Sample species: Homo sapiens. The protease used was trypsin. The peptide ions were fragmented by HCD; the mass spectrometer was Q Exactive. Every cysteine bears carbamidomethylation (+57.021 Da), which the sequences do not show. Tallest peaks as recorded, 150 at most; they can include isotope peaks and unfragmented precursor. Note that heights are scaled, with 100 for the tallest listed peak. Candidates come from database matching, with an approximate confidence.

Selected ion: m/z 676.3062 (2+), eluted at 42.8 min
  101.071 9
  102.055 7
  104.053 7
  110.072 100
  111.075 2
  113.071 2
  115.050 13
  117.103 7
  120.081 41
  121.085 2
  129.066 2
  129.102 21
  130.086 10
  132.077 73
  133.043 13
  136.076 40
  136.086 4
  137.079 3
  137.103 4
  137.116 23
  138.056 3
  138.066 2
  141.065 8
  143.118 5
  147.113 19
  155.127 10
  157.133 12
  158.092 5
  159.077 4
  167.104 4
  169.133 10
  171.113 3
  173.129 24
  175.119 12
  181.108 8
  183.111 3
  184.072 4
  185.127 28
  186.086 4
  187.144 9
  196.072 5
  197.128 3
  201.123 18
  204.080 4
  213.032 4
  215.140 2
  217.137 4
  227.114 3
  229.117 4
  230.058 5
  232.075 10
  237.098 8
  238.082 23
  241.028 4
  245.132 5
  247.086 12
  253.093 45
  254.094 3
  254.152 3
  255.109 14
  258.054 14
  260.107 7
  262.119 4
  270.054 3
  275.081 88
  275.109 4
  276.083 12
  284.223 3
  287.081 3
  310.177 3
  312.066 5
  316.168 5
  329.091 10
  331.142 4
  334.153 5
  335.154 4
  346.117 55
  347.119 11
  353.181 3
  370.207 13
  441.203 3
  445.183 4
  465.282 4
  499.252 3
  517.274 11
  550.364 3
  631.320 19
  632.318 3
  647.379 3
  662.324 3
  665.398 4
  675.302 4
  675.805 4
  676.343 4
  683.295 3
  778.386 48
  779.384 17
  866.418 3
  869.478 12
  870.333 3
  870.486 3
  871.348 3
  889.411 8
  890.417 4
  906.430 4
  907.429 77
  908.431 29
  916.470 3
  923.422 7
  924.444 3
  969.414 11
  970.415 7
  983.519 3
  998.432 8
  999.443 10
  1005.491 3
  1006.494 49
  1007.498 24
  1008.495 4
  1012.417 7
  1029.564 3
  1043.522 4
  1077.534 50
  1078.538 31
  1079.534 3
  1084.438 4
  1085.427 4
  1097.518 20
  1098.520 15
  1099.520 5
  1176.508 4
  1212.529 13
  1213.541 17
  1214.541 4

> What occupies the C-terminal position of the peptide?
That is arginine (R).

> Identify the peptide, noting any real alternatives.
NCAVEFNFGQR(+10.01) (0.99)

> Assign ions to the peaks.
[(101.071, "imm(Q)"), (102.055, "imm(E)"), (120.081, "imm(F)"), (121.085, "imm(F) isotope"), (133.043, "imm(C(cam))"), (185.127, "y1"), (247.086, "a2"), (258.054, "b2-NH3"), (275.081, "b2"), (276.083, "b2 isotope"), (329.091, "b3-NH3"), (331.142, "internal-CAV"), (346.117, "b3"), (347.119, "b3 isotope"), (353.181, "y3-NH3"), (370.207, "y3"), (445.183, "b4"), (517.274, "y4"), (631.320, "y5"), (632.318, "y5 isotope"), (778.386, "y6"), (779.384, "y6 isotope"), (889.411, "y7-H2O"), (890.417, "y7-H2O isotope"), (907.429, "y7"), (908.431, "y7 isotope"), (1006.494, "y8"), (1007.498, "y8 isotope"), (1008.495, "y8 2nd isotope"), (1077.534, "y9"), (1078.538, "y9 isotope"), (1079.534, "y9 2nd isotope")]

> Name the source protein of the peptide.
Heterogeneous nuclear ribonucleoprotein U-like protein 1 (HNRNPUL1, Q9BUJ2), residues 376 to 386.

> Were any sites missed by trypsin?
No missed sites.